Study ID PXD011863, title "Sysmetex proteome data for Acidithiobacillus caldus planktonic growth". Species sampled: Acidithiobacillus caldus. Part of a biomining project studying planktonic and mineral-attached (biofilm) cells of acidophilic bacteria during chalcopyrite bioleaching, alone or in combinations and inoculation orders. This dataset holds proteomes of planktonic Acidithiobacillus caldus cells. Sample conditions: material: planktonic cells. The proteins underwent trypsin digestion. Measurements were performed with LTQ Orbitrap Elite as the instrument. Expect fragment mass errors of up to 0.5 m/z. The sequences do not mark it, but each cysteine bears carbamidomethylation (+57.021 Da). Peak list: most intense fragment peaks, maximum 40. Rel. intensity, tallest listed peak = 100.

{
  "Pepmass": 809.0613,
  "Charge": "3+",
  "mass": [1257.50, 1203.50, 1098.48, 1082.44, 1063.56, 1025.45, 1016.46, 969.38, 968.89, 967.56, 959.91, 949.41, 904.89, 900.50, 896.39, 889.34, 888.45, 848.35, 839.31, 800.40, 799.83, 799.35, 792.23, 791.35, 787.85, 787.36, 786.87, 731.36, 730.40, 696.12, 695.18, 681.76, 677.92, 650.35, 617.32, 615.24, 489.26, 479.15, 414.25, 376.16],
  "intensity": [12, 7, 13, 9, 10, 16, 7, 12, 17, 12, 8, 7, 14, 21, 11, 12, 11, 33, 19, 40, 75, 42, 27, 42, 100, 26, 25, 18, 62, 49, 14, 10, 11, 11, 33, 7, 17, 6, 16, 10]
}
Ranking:
  TQATNRNTDGSTDYGILQINSR - 0.90
Mods: none
Elemental formula: C98H161N33O39
Calculated monoisotopic mass: 2424.1629 Da
Backbone bonds with an ion: 8 of 21
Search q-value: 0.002
Species: Gallus gallus
Measured neutral mass: 2424.162 Da
Order taken from the database: T1-Q2, A3-D13, G15-I16, S21-R22
Peak assignments: 376.16 is y3; 489.26 is y4; 615.24 is b12-H2O²⁺; 617.32 is y5; 681.76 is b13²⁺; 730.40 is y6; 731.36 is y6 13C; 839.31 is b16-H2O²⁺; 848.35 is b16²⁺; 896.39 is b17-NH3²⁺ or b17-H2O²⁺; 900.50 is y8; 904.89 is b17²⁺; 959.91 is b18-H2O²⁺; 968.89 is b18²⁺; 1016.46 is b19-H2O²⁺; 1025.45 is b19²⁺; 1063.56 is y9; 1082.44 is b20²⁺; 1098.48 is y20²⁺